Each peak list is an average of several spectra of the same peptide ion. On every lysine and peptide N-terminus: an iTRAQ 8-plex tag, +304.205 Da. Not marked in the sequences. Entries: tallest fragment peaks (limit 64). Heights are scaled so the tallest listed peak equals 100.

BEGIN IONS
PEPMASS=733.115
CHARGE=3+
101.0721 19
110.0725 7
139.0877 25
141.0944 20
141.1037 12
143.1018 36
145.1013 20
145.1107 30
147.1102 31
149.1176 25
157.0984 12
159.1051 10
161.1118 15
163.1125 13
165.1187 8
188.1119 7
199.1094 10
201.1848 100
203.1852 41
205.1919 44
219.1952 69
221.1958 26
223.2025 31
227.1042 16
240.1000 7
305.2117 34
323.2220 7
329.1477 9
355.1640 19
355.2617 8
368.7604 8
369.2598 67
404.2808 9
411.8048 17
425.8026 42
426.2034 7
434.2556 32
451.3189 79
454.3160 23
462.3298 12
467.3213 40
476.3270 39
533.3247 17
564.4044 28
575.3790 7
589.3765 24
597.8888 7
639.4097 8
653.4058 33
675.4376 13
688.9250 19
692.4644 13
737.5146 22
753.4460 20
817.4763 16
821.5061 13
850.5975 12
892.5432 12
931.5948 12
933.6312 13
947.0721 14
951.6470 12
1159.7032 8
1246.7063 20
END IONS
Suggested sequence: KLTPEQAEQIK (confidence 99%)
PTMs: only the fixed ones
Molecular formula: C77[13C]21H169N24[15N]3O28
Calculated mass: 2196.3246 Da
Cleavages seen: 9 of 10
Order not shown by the fragments: P4-E5
What each peak is:
y_1+ +K 451.3189
y_2+ +I 564.4044
y_3+ +Q 692.4644
y_4+ +E 821.5061
y_5+ +A 892.5432
y_8+ +PEQ 1246.7063
b_1+ +K 737.5146
b_1++ 369.2598
b_2+ +L 850.5975
b_2++ 425.8026
b_3+ +T 951.6470
b_3++ 476.3270
b_5++ +PE 589.3765
b_6++ +Q 653.4058
b_7++ +A 688.9250
b_8++ +E 753.4460
b_9++ +Q 817.4763
y_3-NH3+ 675.4376
b_3-H2O+ 933.6312
b_3-H2O++ 467.3213
int EQA 329.1477
int PEQ 355.1640
int PEQA 426.2034
imm. Q 101.0721
tag ion 305.2117

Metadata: Taxon: Escherichia coli. Acquired with HCD fragmentation.